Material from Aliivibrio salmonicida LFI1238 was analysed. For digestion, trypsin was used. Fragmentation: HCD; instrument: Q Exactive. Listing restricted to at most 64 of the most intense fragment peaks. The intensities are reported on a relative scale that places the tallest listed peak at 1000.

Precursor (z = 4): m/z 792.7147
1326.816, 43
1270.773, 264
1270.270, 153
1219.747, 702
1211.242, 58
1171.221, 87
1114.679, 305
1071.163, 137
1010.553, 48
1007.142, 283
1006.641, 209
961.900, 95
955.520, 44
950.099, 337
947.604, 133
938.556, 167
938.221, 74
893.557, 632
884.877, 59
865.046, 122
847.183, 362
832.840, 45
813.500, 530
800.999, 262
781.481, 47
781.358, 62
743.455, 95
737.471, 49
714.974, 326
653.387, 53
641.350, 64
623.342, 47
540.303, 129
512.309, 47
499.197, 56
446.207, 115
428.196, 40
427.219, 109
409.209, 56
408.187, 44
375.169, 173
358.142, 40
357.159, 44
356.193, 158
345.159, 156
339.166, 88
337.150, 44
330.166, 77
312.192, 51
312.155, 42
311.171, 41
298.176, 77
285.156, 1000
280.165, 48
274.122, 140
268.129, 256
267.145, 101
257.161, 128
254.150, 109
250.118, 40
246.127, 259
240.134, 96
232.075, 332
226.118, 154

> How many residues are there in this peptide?
Number of residues: 30.

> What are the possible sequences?
NGLAC[Carbamidomethyl]ITPLSELIGKGDLVIRPLPGLPVVR
Confidence in the match: 99%
Close rivals: none

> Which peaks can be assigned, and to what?
285.156	b3
1219.747	y23++
893.557	y17++
813.500	y23+++
847.183	y24+++
950.099	y18++
232.075	int AC[Carbamidomethyl]
714.974	y13++
1114.679	y21++
1007.142	y19++ 13C
1270.773	y24++ 13C
800.999	y15++
246.127	int C[Carbamidomethyl]I-CO
268.129	b3-NH3
1006.641	y19++
375.169	int C[Carbamidomethyl]IT
938.556	y26+++ 13C
356.193	b4
345.159	int LAC[Carbamidomethyl]
1270.270	y24++
274.122	int C[Carbamidomethyl]I
1071.163	y20++
947.604	y9
540.303	int PLSEL
257.161	a3
865.046	y16++
446.207	int AC[Carbamidomethyl]IT
427.219	int PLSE
267.145	b3-H2O
743.455	y21+++
961.900	y27+++
339.166	b4-NH3
1171.221	y22++
298.176	int PLS
330.166	int LSE
938.221	y26+++
884.877	y25+++
1211.242	y23-NH3++
499.197	b5-NH3
653.387	int PLSELI
312.192	int ITP
737.471	y7
280.165	int PLS-H2O
357.159	int C[Carbamidomethyl]IT-H2O
1326.816	y25++
312.155	int LSE-H2O